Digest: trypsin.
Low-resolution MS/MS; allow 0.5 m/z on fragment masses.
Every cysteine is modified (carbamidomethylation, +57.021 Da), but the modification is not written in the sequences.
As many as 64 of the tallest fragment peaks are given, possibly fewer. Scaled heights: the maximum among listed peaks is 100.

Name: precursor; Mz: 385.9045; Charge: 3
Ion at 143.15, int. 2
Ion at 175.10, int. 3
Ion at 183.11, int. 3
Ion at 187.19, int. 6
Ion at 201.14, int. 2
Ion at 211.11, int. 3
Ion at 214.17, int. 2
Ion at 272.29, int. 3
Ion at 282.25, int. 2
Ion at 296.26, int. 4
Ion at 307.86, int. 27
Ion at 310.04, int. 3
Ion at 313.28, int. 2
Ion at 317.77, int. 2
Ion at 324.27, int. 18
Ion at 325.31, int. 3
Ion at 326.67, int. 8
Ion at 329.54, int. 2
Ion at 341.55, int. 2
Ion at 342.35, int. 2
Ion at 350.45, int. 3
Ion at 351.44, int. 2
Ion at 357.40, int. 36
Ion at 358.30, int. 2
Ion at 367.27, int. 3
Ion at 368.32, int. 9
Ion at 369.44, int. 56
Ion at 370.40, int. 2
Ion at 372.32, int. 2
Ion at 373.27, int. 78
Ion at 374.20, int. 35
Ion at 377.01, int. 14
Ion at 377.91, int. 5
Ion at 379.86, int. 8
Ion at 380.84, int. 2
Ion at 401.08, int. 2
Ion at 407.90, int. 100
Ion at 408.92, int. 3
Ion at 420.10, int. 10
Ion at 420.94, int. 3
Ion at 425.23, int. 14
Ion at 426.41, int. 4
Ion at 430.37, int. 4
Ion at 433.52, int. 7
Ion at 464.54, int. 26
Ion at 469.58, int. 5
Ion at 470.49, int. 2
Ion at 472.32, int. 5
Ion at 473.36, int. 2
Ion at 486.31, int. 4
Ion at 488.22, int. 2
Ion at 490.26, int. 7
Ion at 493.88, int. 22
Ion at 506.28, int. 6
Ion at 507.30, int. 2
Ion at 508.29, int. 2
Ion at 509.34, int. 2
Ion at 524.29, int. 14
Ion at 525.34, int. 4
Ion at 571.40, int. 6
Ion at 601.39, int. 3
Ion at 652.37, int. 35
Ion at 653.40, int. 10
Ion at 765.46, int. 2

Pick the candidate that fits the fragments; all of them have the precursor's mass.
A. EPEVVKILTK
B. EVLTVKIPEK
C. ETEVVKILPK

B, peptide EVLTVKIPEK. Matched b and y ion counts: 3 for A, 8 for B and 2 for C.

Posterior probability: 0.99
Labelled peaks: 373.27 y3 | 486.31 y4 | 307.86 y5 2+ | 357.40 y6 2+ | 407.90 y7 2+ | 464.54 y8 2+ | 211.11 b2-H2O | 324.27 b3-H2O | 425.23 b4-H2O | 524.29 b5-H2O | 652.37 b6-H2O | 201.14 a2 | 379.86 precursor-H2O 3+ | 426.41 b4-H2O isotope | 525.34 b5-H2O isotope | 653.40 b6-H2O isotope